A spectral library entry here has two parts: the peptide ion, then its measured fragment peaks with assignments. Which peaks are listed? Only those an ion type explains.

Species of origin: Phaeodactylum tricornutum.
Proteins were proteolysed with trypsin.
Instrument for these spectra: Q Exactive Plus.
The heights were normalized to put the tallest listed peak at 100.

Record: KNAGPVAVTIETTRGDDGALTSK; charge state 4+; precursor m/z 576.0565
[169.13,9.2] <int(PV-CO)>,[171.11,9.5] <int(VA)>,[173.13,10.2] <int(VT-CO)>,[183.11,5.9] <int(VT-H2O)>,[187.14,51.1] <int(TI-CO)>,[197.13,9.4] <int(PV)>,
[201.12,10.3] <int(VT)>,[215.14,19.3] <int(TI)>,[216.13,15.6] <y2-H2O>,[234.14,46.7] <y2>,[254.15,8.7] <int(GPV)>,[268.17,6.1] <int(PVA)>,
[319.68,6.0] <b7(2+)>,[325.19,8.5] <int(AGPV)>,[335.19,33.8] <y3>,[354.18,7.1] <b4-NH3>,[371.20,22.3] <b4>,[410.73,6.9] <b9-H2O(2+)>,
[419.74,7.2] <b9(2+)>,[448.27,9.2] <y4>,[468.25,12.3] <b5>,[560.78,8.1] <y11(2+)>,[567.32,43.1] <b6>,[610.37,7.5] <a7>,
[611.30,32.6] <y12(2+)>,[620.35,5.8] <b7-H2O>,[621.33,15.6] <b7-NH3>,[638.36,100.0] <b7>,[666.82,19.4] <y13-H2O(2+)>,[675.83,83.0] <y13(2+)>,
[691.36,9.2] <y7>,[732.37,46.0] <y14(2+)>,[737.43,24.9] <b8>,[773.89,9.8] <y15-H2O(2+)>,[782.89,69.3] <y15(2+)>,[832.43,10.8] <y16(2+)>,
[838.47,12.8] <b9>,[859.43,5.7] <y17-NH3(2+)>,[867.95,6.5] <y17(2+)>
Estimated confidence: 0.99

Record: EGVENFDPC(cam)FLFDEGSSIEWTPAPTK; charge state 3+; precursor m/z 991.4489
[215.14,4.2] <int(IE-CO)>,[229.12,6.5] <int(VE)>,[233.16,10.3] <int(FL-CO)>,[243.13,5.9] <int(IE)>,[244.09,6.5] <int(EN)>,[245.07,17.8] <int(DE)>,
[248.16,11.6] <y2>,[258.09,10.0] <int(PC(cam))>,[261.16,5.6] <int(FL)>,[263.10,16.5] <int(FD)>,[268.13,5.9] <b3-H2O>,[286.14,13.3] <b3>,
[302.10,4.3] <int(DEG)>,[327.20,10.7] <y3-H2O>,[345.21,83.1] <y3>,[397.17,4.9] <b4-H2O>,[405.16,20.3] <int(PC(cam)F)>,[416.25,10.4] <y4>,
[512.19,4.6] <b5-NH3>,[513.30,100.0] <y5>,[518.24,14.2] <int(PC(cam)FL)>,[520.18,4.9] <int(FDPC(cam))>,[523.25,4.6] <int(FLFD)>,[614.34,34.7] <y6>,
[658.28,5.6] <b6-H2O>,[659.27,7.2] <b6-NH3>,[676.29,6.5] <b6>,[780.33,18.4] <int(PC(cam)FLFD)>,[791.31,21.9] <b7>,[800.43,27.2] <y7>,
[911.46,4.9] <y8-H2O>,[929.47,41.6] <y8>,[1042.55,15.0] <y9>,[1048.41,13.6] <b9>,[1129.58,13.7] <y10>,[1178.45,4.8] <b10-NH3>,
[1195.47,18.2] <b10>,[1216.61,5.8] <y11>,[1273.63,15.5] <y12>,[1308.56,4.7] <b11>,[1402.68,5.6] <y13>,[1664.79,11.8] <y15>
Estimated confidence: 0.99